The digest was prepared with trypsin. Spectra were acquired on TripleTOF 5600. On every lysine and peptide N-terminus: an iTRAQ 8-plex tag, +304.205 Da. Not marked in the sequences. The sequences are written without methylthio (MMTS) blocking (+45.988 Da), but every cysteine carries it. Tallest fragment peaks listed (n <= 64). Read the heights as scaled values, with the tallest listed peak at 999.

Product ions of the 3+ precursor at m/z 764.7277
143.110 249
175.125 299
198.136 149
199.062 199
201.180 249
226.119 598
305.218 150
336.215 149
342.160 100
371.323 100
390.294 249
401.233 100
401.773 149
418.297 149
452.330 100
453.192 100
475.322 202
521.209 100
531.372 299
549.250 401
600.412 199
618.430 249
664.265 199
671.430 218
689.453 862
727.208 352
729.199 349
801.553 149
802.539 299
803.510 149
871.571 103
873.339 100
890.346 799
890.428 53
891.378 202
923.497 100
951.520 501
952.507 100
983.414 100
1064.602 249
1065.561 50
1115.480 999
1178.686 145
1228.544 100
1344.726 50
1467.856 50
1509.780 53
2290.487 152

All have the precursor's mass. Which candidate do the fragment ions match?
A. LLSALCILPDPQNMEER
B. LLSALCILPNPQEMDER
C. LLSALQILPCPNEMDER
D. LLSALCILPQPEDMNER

Candidate D.

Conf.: confident, 99%
Labelled peaks:
y9: 1115.480
b4: 689.453
internal PQ: 226.119
b6: 951.520
y4: 549.250
b5: 802.539
b2: 531.372
b7: 1064.602
b4-H2O: 671.430
b3-H2O: 600.412
y5: 664.265
b1: 418.297
y7-NH3: 873.339
y10: 1228.544